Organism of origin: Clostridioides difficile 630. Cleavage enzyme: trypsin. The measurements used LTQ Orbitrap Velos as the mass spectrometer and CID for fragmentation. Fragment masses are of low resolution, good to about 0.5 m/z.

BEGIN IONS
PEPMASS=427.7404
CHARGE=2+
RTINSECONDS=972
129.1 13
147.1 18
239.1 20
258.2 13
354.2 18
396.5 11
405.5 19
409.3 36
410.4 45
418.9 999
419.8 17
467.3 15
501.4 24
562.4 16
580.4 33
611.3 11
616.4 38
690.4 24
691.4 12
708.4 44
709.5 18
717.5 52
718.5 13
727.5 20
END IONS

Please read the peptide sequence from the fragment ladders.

The 2+ precursor at m/z 427.7404 corresponds to a neutral mass of 853.466 Da.

y ions read from the C-terminal end; the starting point is water plus a proton (19.018):
y1 147.1: +128.1 = K/Q
y ion 501.4: +354.3 = a gap, left open
y ion 616.4: +115.0 = D
y ion 717.5: +101.1 = T
From: last y ion; to: whole peptide (MH+); difference: 137.0 = H

b series, reading in from the N-terminus, initial value a proton (1.007):
b ion 467.3: +466.3 = a gap, left open
b ion 580.4: +113.1 = L/I
b ion 708.4: +128.0 = K/Q
Step from the final b ion to the whole peptide (MH+ - H2O): 128.1 = K/Q

From b 467.3, y 501.4 and the neutral mass: 113.2 = L/I

The sequence assigned to this spectrum is HTDIIQK, and its computed mass is 853.466 Da. Note that the steps do not separate L from I or K from Q.

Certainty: confident, 99%
Peaks accounted for:
m/z 147.1: y(1) +K
m/z 501.4: y(4) +IIQ
m/z 616.4: y(5) +D
m/z 717.5: y(6) +T
m/z 467.3: b(4)
m/z 580.4: b(5) +I
m/z 708.4: b(6) +Q
m/z 690.4: b(6)-H2O
m/z 418.9: p-H2O++
m/z 709.5: b(6) isotope
m/z 718.5: y(6) isotope